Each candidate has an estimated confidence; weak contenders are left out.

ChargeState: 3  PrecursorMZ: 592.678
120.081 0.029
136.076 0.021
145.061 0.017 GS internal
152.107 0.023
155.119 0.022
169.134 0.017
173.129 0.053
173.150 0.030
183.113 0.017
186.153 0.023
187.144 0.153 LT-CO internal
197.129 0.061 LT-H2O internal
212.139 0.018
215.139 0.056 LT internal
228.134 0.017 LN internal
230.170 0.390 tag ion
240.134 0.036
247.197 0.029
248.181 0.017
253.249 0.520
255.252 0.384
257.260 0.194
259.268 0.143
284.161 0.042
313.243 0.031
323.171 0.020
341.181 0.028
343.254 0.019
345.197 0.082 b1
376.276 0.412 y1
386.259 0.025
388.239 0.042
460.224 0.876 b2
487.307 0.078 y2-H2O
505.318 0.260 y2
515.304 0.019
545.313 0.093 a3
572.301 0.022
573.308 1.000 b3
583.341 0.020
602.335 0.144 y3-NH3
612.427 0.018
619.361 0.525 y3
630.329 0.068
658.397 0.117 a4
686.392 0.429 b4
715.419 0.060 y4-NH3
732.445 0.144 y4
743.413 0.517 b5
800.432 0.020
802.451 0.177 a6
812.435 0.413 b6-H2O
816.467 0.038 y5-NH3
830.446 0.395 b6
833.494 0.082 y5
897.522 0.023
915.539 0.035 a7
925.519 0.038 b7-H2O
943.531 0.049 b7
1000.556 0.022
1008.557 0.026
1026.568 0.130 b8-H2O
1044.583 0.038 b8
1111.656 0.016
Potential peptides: {"[TMT6plex]-DDLIGSLTLNEK[TMT6plex]": 0.99}
Modified residues: a TMT 6/10/11-plex tag on the N-terminus and a TMT 6/10/11-plex tag on K12; Molecular formula: C72[13C]8H136N16[15N]2O26; Share of listed intensity explained: 77%; Cleavages seen: 11 of 11; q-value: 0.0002; Measured neutral mass: 1775.012 Da

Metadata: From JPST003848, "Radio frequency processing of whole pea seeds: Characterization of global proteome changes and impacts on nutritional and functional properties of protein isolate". The sample derives from Lathyrus oleraceus subsp. oleraceus. Conditions of this sample: material: seed protein isolate. Peptides were generated by digestion with trypsin. The measurements were made on Q Exactive.